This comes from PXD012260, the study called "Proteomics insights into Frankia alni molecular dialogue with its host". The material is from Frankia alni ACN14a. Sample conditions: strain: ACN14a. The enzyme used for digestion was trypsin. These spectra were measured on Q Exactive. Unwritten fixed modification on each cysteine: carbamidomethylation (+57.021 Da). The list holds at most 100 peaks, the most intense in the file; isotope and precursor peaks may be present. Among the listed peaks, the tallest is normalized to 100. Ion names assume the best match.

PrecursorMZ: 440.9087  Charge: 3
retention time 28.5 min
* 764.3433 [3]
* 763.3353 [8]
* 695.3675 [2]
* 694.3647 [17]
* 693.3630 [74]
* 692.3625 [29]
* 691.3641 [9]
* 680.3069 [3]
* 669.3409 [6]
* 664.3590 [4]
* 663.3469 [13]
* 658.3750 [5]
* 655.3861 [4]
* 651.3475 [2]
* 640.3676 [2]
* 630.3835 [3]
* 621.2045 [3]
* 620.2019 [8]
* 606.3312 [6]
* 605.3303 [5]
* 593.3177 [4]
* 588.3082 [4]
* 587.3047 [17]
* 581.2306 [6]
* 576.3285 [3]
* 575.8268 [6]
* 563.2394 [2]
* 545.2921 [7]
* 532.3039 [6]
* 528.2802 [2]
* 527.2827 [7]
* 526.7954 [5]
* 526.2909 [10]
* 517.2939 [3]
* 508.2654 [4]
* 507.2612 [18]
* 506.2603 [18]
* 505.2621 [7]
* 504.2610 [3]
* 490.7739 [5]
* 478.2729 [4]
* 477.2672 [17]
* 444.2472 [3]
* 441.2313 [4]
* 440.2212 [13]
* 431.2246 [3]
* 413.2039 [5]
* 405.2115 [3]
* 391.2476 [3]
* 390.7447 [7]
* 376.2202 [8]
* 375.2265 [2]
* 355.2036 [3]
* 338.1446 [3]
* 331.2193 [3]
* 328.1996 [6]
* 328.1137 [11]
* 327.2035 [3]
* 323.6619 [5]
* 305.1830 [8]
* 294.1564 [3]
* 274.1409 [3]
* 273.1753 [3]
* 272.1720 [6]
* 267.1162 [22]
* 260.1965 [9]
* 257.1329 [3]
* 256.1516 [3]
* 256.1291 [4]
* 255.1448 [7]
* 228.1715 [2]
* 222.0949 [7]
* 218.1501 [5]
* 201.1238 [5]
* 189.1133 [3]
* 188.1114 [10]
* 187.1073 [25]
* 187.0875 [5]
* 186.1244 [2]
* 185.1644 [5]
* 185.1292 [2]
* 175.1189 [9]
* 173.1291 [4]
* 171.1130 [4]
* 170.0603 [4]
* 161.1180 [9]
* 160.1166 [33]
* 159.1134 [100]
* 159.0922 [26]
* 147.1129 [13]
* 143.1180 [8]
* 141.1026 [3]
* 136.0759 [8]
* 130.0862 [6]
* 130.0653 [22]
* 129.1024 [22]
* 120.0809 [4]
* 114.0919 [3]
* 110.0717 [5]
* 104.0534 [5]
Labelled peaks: 147.1129 y1 +K; 218.1501 y2 +A; 305.1830 y3 +S; 376.2202 y4 +A; 477.2672 y5 +T; 663.3469 y6 +W; 228.1715 b2 +KV; 444.2472 b4 +SE; 545.2921 b5 +T; 658.3750 b6 +L; 129.1024 y1-H2O; 130.0862 y1-NH3; 201.1238 y2-NH3; 323.6619 y6-NH3^2+; 527.2827 b5-H2O; 640.3676 b6-H2O; 630.3835 a6; 159.0922 immonium W; 478.2729 y5 isotope
Top candidate: KVSETLWTASAK
Match confidence: 99%
Chemical formula: C59H97N15O19 | Theoretical neutral mass: 1319.7085 Da | Matched intensity: 18% | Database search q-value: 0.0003 | Protein match: Plasmid partitioning protein (FRAAL0639, Q0RSZ0) | Taxon: Frankia alni | Residues whose order the peaks leave open: K1-V2, S3-E4